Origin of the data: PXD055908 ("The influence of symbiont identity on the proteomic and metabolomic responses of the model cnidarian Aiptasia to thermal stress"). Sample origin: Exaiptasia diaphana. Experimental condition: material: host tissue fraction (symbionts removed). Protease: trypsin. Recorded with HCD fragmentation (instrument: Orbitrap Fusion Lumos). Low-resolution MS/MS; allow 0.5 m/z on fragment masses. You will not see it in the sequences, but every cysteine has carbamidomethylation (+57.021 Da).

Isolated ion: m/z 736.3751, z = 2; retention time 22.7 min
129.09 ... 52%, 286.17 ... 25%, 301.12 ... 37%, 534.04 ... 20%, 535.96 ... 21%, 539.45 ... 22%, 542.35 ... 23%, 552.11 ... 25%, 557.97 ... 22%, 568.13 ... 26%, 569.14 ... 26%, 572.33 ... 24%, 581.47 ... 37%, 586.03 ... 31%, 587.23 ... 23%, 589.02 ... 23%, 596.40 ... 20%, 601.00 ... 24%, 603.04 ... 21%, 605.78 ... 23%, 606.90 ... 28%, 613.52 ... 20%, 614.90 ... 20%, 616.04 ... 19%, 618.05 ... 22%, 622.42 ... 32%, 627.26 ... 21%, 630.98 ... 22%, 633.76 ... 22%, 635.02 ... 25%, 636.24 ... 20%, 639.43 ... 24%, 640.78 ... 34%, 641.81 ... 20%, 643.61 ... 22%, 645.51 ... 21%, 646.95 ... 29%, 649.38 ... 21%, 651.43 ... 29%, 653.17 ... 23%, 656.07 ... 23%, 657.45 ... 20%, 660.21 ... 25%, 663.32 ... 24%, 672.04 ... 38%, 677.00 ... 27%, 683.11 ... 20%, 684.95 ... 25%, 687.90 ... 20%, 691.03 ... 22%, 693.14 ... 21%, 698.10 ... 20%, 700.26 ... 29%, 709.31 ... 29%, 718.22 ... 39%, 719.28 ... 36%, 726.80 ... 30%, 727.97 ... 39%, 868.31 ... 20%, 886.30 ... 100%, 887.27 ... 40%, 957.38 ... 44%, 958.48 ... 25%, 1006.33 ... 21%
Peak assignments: {"301.12": "y3+", "568.13": "b6-H2O+", "586.03": "b6+", "683.11": "b7+", "700.26": "y8-H2O+", "718.22": "y8+", "868.31": "y10-H2O+", "886.30": "y10+", "887.27": "y10+ isotope", "957.38": "y11+", "958.48": "y11+ isotope"}
ID: SPTTQAPAATSGTPGK
Certainty: near certain
Next best: none found
Modifications: none | Chemical formula: C61H102N18O24 | Precursor error: +2.9 ppm | Bond coverage: 5 of 15 | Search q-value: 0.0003 | Measured neutral mass: 1470.736 Da | Residues the ladder does not order: S1-Q5, A9-T13, P14-K16